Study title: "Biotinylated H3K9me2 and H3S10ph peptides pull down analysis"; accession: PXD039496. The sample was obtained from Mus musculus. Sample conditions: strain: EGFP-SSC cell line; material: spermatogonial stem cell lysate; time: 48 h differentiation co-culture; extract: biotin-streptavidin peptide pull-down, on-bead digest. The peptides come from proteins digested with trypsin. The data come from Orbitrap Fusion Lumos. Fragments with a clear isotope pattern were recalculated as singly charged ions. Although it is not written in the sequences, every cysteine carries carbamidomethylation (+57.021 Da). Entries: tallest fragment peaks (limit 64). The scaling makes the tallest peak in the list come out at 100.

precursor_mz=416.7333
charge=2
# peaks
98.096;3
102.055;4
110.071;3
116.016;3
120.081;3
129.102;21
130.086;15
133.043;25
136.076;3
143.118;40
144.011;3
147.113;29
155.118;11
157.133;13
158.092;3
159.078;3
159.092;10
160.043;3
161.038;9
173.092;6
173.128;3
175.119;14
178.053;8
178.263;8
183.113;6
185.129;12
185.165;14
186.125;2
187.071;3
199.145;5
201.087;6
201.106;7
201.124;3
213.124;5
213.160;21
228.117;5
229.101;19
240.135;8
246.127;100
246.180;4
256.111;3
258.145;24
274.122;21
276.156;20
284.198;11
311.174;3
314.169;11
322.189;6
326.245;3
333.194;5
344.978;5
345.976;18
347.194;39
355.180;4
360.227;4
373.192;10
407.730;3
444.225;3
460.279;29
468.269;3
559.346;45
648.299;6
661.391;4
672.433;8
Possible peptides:
* CLVLAEK	99%
Matched intensity: 65%
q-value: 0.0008
Protein match: Midasin (Mdn1, A2ANY6)
Observed mass: 831.452 Da
Residues the ladder does not order: none
Fragment assignments:
| m/z | ion |
|---|---|
| 102.06 | immonium E |
| 129.10 | y(1)-H2O |
| 130.09 | y(1)-NH3 |
| 133.04 | a(1) |
| 147.11 | y(1) |
| 157.13 | int(LA-CO) |
| 173.09 | int(AE-CO) |
| 185.13 | int(LA) |
| 185.17 | int(LV-CO) |
| 201.09 | int(AE) |
| 213.16 | int(LV) |
| 246.13 | a(2) |
| 256.11 | b(2)-H2O |
| 258.15 | y(2)-H2O |
| 274.12 | b(2) |
| 276.16 | y(2) |
| 284.20 | int(VLA) |
| 326.25 | int(LVL) |
| 347.19 | y(3) |
| 355.18 | b(3)-H2O |
| 373.19 | b(3) |
| 407.73 | prec-H2O^2 |
| 460.28 | y(4) |
| 468.27 | b(4)-H2O |
| 559.35 | y(5) |
| 672.43 | y(6) |